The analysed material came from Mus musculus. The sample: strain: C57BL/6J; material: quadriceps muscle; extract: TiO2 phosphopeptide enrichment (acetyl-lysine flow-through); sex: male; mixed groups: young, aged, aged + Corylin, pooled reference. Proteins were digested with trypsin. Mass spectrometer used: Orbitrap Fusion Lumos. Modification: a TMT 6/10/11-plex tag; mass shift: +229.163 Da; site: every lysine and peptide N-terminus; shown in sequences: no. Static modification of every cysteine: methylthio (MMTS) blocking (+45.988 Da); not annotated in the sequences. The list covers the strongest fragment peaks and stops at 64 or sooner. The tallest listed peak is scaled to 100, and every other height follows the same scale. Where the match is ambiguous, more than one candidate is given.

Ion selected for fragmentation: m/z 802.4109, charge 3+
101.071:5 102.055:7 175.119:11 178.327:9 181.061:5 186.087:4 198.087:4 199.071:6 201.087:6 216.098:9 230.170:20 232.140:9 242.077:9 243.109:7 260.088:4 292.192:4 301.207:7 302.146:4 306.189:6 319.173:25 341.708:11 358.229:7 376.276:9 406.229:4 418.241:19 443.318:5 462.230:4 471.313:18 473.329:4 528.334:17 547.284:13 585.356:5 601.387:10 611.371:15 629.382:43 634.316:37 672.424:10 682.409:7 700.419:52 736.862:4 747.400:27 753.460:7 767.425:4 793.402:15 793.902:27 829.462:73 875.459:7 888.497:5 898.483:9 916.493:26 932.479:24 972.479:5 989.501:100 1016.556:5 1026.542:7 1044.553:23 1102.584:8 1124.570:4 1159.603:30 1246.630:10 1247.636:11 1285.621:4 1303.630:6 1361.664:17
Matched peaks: 175.119 y1 +R, 232.140 y2 +G, 319.173 y3 +S, 418.241 y4 +V, 547.284 y5 +E, 634.316 y6 +S, 747.400 y7 +L, 875.459 y8 +Q, 932.479 y9 +G, 989.501 y10 +G, 1102.584 y11 +L, 1159.603 y12 +G, 1361.664 y14 +N[+0.9840]S, 301.207 b1 +A, 358.229 b2 +G, 471.313 b3 +L, 528.334 b4 +G, 629.382 b5 +T, 700.419 b6 +A, 829.462 b7 +E, 916.493 b8 +S, 1044.553 b9 +Q, 1303.630 b12 +N[+0.9840]SG, 302.146 y3-17, 972.479 y10-17, 611.371 b5-18, 682.409 b6-18, 898.483 b8-18, 1026.542 b9-18, 1285.621 b12-18, 443.318 a3, 601.387 a5, 672.424 a6, 888.497 a8, 1016.556 a9, 186.087 int(GQ), 198.087 int(SQ-18), 201.087 int(AE), 216.098 int(SQ), 242.077 int(N[+0.9840]SG-18), 243.109 int(GGQ), 260.088 int(N[+0.9840]SG), 101.071 imm(Q), 102.055 imm(E), 230.170 cleaved tag
Ranking:
1) AGLGTAESQN[+0.9840]SGLGGQLSEVSGR, probable
Modifications: deamidation on N10
Formula: C95[13C]4H166N29[15N]O39
Calculated mass: 2404.2033 Da
Intensity explained: 83%
Bond coverage: 21 of 22
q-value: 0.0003
Protein match: Synaptopodin 2-like protein (Synpo2l, Q8BWB1)
Precursor neutral mass: 2404.211 Da